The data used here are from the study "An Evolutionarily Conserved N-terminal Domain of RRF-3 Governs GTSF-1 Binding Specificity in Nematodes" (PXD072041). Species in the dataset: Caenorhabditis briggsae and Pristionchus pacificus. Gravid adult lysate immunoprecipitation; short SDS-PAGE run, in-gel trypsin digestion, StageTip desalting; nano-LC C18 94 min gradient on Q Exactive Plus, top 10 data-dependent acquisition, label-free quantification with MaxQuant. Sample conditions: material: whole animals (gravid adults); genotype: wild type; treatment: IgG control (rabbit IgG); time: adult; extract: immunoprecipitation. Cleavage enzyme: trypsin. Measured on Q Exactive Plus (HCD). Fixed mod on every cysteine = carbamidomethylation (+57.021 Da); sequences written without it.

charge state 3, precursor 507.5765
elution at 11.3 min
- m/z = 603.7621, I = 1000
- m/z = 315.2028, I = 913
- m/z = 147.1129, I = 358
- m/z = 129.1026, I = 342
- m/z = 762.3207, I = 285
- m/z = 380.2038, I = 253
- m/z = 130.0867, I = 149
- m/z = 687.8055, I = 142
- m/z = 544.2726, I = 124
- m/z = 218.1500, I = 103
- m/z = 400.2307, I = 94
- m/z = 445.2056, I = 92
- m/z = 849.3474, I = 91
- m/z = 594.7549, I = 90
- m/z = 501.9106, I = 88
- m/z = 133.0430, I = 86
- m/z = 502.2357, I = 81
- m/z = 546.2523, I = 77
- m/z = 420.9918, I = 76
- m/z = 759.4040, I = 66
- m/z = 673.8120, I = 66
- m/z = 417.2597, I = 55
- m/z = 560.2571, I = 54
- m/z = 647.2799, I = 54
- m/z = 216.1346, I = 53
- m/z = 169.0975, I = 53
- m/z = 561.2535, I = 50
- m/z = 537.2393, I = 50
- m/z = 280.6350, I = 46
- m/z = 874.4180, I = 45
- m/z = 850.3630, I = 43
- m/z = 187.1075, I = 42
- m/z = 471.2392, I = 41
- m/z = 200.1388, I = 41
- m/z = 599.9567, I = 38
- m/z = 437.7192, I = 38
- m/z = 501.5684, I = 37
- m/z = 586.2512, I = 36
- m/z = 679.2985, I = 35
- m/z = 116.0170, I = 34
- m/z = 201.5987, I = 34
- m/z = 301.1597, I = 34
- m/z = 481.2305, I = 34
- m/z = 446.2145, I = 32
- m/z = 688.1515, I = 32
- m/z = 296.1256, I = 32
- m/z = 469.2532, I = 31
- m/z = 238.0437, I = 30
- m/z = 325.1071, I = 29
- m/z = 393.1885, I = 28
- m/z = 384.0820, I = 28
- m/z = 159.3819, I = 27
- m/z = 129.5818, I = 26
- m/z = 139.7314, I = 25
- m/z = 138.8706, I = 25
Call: RGSVCSDSKNDPAK
Assignment confidence: secure
Modifications: only the fixed ones
Molecular formula: C59H101N21O24S
Theoretical neutral mass: 1519.7049 Da
Share of listed intensity explained: 84%
Cleavages seen: 11 of 13
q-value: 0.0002
Identified fragments:
- m/z = 603.7621, I = 1000, id = b11(2+)
- m/z = 315.2028, I = 913, id = y3
- m/z = 147.1129, I = 358, id = y1
- m/z = 129.1026, I = 342, id = y1-H2O
- m/z = 762.3207, I = 285, id = b7
- m/z = 380.2038, I = 253, id = y7(2+)
- m/z = 130.0867, I = 149, id = y1-NH3
- m/z = 687.8055, I = 142, id = b13(2+)
- m/z = 544.2726, I = 124, id = y5
- m/z = 218.1500, I = 103, id = y2
- m/z = 400.2307, I = 94, id = b4
- m/z = 445.2056, I = 92, id = DSKN internal
- m/z = 849.3474, I = 91, id = b8
- m/z = 594.7549, I = 90, id = b11-H2O(2+)
- m/z = 501.9106, I = 88, id = none
- m/z = 133.0430, I = 86, id = imm. C(cam)
- m/z = 502.2357, I = 81, id = none
- m/z = 546.2523, I = 77, id = b10(2+)
- m/z = 420.9918, I = 76, id = none
- m/z = 759.4040, I = 66, id = y7
- m/z = 673.8120, I = 66, id = y13-H2O(2+)
- m/z = 417.2597, I = 55, id = none
- m/z = 560.2571, I = 54, id = b5
- m/z = 647.2799, I = 54, id = none
- m/z = 216.1346, I = 53, id = SK internal
- m/z = 169.0975, I = 53, id = PA internal
- m/z = 561.2535, I = 50, id = y10(2+)
- m/z = 537.2393, I = 50, id = b10-H2O(2+)
- m/z = 280.6350, I = 46, id = b5(2+)
- m/z = 874.4180, I = 45, id = y8
- m/z = 850.3630, I = 43, id = none
- m/z = 187.1075, I = 42, id = SV internal
- m/z = 471.2392, I = 41, id = none
- m/z = 200.1388, I = 41, id = y2-H2O
- m/z = 599.9567, I = 38, id = none
- m/z = 437.7192, I = 38, id = y8(2+)
- m/z = 501.5684, I = 37, id = precursor-H2O(3+)
- m/z = 586.2512, I = 36, id = none
- m/z = 679.2985, I = 35, id = b13-NH3(2+)
- m/z = 116.0170, I = 34, id = none
- m/z = 201.5987, I = 34, id = none
- m/z = 301.1597, I = 34, id = b3
- m/z = 481.2305, I = 34, id = y9(2+)
- m/z = 446.2145, I = 32, id = none
- m/z = 688.1515, I = 32, id = none
- m/z = 296.1256, I = 32, id = none
- m/z = 469.2532, I = 31, id = none
- m/z = 238.0437, I = 30, id = none
- m/z = 325.1071, I = 29, id = none
- m/z = 393.1885, I = 28, id = none
- m/z = 384.0820, I = 28, id = none
- m/z = 159.3819, I = 27, id = none
- m/z = 129.5818, I = 26, id = none
- m/z = 139.7314, I = 25, id = none
- m/z = 138.8706, I = 25, id = none